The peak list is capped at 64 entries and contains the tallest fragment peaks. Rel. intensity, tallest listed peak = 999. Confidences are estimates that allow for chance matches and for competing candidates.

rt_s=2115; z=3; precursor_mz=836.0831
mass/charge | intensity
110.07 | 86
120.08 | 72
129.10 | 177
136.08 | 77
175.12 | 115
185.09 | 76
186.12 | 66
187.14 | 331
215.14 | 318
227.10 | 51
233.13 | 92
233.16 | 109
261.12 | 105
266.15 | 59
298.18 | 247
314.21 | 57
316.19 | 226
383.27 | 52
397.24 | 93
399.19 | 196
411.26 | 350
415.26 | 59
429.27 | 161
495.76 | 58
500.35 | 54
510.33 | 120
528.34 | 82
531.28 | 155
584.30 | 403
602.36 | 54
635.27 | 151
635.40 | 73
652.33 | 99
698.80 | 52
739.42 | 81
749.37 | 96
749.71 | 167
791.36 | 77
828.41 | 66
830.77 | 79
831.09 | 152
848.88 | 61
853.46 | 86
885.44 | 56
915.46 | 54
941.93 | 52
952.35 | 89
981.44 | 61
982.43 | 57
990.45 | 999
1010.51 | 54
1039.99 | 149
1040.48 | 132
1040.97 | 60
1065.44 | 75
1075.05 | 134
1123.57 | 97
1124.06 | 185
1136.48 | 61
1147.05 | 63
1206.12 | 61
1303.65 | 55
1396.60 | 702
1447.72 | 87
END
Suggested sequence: FIPEQ(deam)DMEAQGYGKYLPLLHR
Probability: 15%
Runners-up: FIPEQDMEAQ(deam)GYGKYLPLLHR (15%)
Too few site-determining ions to place the modification firmly.
Peak labels, assuming the first:
m/z 110.07: imm(H)
m/z 120.08: imm(F)
m/z 136.08: imm(Y)
m/z 175.12: y1
m/z 233.16: a2
m/z 635.40: y5
m/z 749.37: y19+++
m/z 749.71: y19+++ isotope
m/z 1010.51: y17++
m/z 1123.57: y19++
m/z 1124.06: y19++ isotope

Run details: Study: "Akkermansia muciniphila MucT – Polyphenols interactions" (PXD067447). Sample origin: Akkermansia muciniphila ATCC BAA-835. The sample: strain: MucT (ATCC BAA-835); material: cells; medium: basal medium; treatment: vehicle control; time: 21 h. Enzyme used for proteolysis: trypsin. Fragmentation: HCD; instrument: Orbitrap Exploris 480.